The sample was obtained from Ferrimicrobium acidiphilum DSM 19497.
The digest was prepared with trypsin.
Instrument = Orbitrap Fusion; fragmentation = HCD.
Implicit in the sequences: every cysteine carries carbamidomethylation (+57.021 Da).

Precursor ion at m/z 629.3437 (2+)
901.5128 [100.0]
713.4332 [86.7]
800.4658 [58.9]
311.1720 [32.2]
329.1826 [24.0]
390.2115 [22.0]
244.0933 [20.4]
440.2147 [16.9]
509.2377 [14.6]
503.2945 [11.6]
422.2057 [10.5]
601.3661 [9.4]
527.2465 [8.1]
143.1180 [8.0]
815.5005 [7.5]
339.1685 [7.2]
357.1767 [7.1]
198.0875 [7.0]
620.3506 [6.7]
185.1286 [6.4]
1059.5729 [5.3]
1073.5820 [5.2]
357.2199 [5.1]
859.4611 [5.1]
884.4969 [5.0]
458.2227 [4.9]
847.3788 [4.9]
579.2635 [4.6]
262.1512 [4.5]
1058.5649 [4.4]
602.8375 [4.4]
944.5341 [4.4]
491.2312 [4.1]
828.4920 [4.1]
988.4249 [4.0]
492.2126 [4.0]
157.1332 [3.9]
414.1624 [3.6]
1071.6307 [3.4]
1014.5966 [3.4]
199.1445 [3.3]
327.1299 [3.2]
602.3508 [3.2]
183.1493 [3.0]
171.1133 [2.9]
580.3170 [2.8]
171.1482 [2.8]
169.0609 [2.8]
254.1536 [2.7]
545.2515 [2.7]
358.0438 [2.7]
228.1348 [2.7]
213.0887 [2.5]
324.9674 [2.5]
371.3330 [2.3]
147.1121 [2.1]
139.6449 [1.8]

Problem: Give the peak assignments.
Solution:
y(9): 901.5128
y(7): 713.4332
y(8): 800.4658
a(4): 329.1826
y(4): 390.2115
b(3): 244.0933
b(5)-H2O: 440.2147
y(5): 503.2945
b(6)-H2O: 527.2465
internal GI-CO: 143.1180
b(4)-H2O: 339.1685
b(4): 357.1767
y(7)++: 357.2199
b(5): 458.2227
y(2): 262.1512
y(10): 1014.5966
internal GI: 171.1133
b(2)-H2O: 169.0609
b(6): 545.2515
internal GGI: 228.1348

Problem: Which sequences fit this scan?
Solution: Q[Deamidated]GGITSPIIGASR
How sure: 99%